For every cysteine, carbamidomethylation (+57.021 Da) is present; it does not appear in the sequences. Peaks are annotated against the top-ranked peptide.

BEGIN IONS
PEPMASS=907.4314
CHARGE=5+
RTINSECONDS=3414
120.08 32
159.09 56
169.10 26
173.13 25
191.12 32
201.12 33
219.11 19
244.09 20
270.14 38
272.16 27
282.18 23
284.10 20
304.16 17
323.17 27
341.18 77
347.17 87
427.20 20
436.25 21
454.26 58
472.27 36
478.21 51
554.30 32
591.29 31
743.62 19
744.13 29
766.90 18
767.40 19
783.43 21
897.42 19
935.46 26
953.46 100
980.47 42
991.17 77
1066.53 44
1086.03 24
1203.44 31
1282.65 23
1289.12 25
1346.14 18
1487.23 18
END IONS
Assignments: 783.43 y7 | 1282.65 y11 | 766.90 y13²⁺ +HI | 1086.03 y19²⁺ | 991.17 y26³⁺ | 219.11 b2 +AF | 347.17 b3 +Q | 478.21 b4 +M | 591.29 b5 +I | 201.12 y2-NH3 | 191.12 a2 | 169.10 internal PA | 244.09 internal QD | 282.18 internal PAL | 120.08 immonium F | 159.09 immonium W | 767.40 y13²⁺ isotope
Leading candidate: AFQMIAQDLDWNEPALIDQYHEGLSDHIQEELSHLEVAK
Estimated probability: 90%
Modified residues: none
Elemental formula: C201H302N52O66S
Calculated mass: 4532.1594 Da
Intensity explained: 44%
Source protein: Retrotransposon-derived protein PEG10 (PEG10, Q86TG7)

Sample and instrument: The sample comes from Homo sapiens. The technique used to fragment the peptides was HCD.